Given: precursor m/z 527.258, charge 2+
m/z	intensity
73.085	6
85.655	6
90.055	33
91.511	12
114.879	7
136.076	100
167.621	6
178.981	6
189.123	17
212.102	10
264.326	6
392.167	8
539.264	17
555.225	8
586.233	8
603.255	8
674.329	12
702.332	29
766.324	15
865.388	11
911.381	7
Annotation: 90.055 = y1 +A; 189.123 = y2 +V; 539.264 = b5; 702.332 = b6 +Y; 865.388 = b7 +Y; 674.329 = a6; 212.102 = internal PN; 392.167 = internal PMY; 555.225 = internal PMYY; 603.255 = internal PNPMY; 766.324 = internal PNPMYY; 136.076 = imm(Y)
Proposed peptide: VPNPMYYVA
Estimated probability: 0.99
Modified residues: none; Explained intensity: 81%; Bonds covered: 4 of 8; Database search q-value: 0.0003; Order taken from the database: V1-M5

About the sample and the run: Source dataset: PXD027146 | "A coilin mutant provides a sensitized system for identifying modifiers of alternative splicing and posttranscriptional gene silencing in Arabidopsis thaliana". The sample under study is from Arabidopsis thaliana. Immunoprecipitation-mass spectrometry was used to find proteins that interact with coilin in Arabidopsis. Transgenic seedlings expressing epitope-tagged coilin (coilin-FLAG, FLAG-coilin or coilin-mRed) were used as bait, with anti-FLAG or RFP-trap pull-downs. 2-week-old seedlings ground in liquid nitrogen, extracted in SPII+ buffer, anti-FLAG M2 or RFP-trap magnetic bead IP; digested peptides run on an Ultimate 3000 nanoLC with a 90 min gradient on a Q Exactive; Proteome Discoverer search against Araport11. Sample conditions: strain: Col-0; material: seedlings; time: 2 weeks old. Peptides were produced with trypsin as the protease. The peptide ions were fragmented by HCD; the mass spectrometer was Q Exactive.